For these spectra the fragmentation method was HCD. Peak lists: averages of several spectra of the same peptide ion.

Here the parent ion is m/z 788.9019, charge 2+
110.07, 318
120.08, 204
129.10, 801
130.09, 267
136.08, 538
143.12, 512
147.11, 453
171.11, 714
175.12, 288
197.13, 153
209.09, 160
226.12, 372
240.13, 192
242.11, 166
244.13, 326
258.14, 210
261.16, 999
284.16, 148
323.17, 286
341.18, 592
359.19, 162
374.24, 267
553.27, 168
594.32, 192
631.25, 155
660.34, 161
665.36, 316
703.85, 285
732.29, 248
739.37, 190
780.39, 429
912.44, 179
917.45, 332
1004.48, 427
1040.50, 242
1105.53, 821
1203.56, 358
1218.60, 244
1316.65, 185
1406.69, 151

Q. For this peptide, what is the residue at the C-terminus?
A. Lysine (K).

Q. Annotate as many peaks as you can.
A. 110.07 (H immonium); 129.10 (y1-H2O); 130.09 (y1-NH3); 136.08 (Y immonium); 143.12 (a2); 147.11 (y1); 171.11 (b2); 240.13 (b3-H2O); 244.13 (y2-NH3); 258.14 (b3); 261.16 (y2); 341.18 (b4-H2O); 359.19 (b4); 374.24 (y3); 553.27 (y10^2+); 594.32 (y5); 665.36 (y6); 703.85 (y13^2+); 739.37 (y14^2+); 780.39 (y7); 912.44 (b9); 917.45 (y8); 1004.48 (y9); 1040.50 (b11); 1105.53 (y10); 1203.56 (b12); 1218.60 (y11); 1316.65 (b13); 1406.69 (y13)

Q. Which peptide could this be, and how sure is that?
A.
  VASTITSHDAGYINK 99%

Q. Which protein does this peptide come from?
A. Formate acetyltransferase 1 (pflB, P09373), residues 78 to 92.